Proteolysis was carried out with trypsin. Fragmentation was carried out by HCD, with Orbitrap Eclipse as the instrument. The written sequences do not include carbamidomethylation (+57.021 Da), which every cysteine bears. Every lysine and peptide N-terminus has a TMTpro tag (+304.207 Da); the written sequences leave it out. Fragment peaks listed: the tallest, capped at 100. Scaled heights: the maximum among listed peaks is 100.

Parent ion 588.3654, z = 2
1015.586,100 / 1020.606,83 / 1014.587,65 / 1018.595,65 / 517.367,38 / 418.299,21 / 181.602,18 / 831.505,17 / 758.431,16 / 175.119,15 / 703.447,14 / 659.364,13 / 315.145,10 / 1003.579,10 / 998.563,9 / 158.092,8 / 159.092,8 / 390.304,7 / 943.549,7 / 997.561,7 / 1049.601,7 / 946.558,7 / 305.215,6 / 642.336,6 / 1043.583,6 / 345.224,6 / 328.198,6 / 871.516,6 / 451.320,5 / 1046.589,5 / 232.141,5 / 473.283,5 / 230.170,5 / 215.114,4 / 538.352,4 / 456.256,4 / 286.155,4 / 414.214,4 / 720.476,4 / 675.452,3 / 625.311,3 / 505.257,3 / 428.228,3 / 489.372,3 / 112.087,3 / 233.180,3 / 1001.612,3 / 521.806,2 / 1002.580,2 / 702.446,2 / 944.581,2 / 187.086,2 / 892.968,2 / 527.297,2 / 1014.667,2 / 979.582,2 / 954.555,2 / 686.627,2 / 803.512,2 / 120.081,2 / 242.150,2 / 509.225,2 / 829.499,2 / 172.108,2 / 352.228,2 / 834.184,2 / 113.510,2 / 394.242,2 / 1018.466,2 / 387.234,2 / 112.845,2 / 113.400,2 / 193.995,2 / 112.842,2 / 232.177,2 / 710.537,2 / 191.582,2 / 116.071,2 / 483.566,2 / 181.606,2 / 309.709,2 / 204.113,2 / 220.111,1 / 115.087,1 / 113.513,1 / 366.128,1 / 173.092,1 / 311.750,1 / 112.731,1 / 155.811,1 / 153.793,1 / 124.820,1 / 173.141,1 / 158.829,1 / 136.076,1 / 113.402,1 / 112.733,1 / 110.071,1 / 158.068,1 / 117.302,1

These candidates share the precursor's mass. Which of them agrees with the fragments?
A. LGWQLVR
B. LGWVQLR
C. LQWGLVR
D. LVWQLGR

D.

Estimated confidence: near certain, 99%
Peak labels: b2 at 517.367 | b1 at 418.299 | b4 at 831.505 | y6 at 758.431 | y1 at 175.119 | b3 at 703.447 | y5 at 659.364 | y1-NH3 at 158.092 | imm(W) at 159.092 | a1 at 390.304 | whole tag at 305.215 | y5-NH3 at 642.336 | y3 at 345.224 | y3-NH3 at 328.198 | y2 at 232.141 | y4 at 473.283 | y2-NH3 at 215.114 | y4-NH3 at 456.256 | int. VWQ at 414.214 | a3 at 675.452 | int. WQL at 428.228 | a2 at 489.372 | imm(R-NH3) at 112.087 | b6 at 1001.612 | b5 at 944.581 | int. VWQL at 527.297 | a4 at 803.512